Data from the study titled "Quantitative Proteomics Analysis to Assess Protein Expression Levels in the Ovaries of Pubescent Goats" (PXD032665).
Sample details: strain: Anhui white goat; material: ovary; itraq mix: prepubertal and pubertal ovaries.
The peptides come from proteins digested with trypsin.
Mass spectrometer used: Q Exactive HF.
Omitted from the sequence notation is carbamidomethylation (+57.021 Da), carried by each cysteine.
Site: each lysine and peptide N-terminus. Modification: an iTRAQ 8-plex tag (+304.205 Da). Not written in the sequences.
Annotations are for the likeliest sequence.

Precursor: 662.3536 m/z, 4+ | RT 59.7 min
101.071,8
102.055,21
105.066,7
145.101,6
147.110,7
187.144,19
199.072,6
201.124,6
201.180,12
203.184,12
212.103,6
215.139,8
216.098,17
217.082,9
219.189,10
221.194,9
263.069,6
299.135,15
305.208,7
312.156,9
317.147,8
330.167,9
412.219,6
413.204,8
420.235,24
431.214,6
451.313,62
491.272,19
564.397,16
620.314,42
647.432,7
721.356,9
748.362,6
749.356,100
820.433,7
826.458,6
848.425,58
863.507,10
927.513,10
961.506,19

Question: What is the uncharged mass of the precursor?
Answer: Applying (m/z − 1.00728) × 4 yields 2645.385 Da.

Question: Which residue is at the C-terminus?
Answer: Lysine, i.e. K.

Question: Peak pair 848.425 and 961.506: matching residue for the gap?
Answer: The residue matching the gap of 113.081 is leucine or isoleucine (L/I), residue mass 113.084.

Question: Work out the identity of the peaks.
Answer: [(451.313, "y1 +K"), (564.397, "y2 +I"), (826.458, "y4 +DM[Oxidation]"), (927.513, "y5 +T"), (420.235, "b1 +D"), (491.272, "b2 +A"), (620.314, "b3 +E"), (749.356, "b4 +E"), (848.425, "b5 +V"), (961.506, "b6 +I"), (647.432, "y3-64"), (863.507, "y5-64"), (721.356, "a4"), (820.433, "a5"), (187.144, "internal TI-28"), (215.139, "internal TI"), (216.098, "internal SQ"), (217.082, "internal DT"), (263.069, "internal DM[Oxidation]"), (101.071, "imm(Q)"), (102.055, "imm(E)"), (305.208, "tag ion")]

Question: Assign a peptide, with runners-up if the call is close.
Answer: DAEEVISQTIDTITDM[Oxidation]IK [99%]

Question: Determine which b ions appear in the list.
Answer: b1, b2, b3, b4, b5 and b6.

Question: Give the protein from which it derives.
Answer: Collagen type VI alpha 2 chain (COL6A2, A0A8C2P5N3), residues 223 to 240.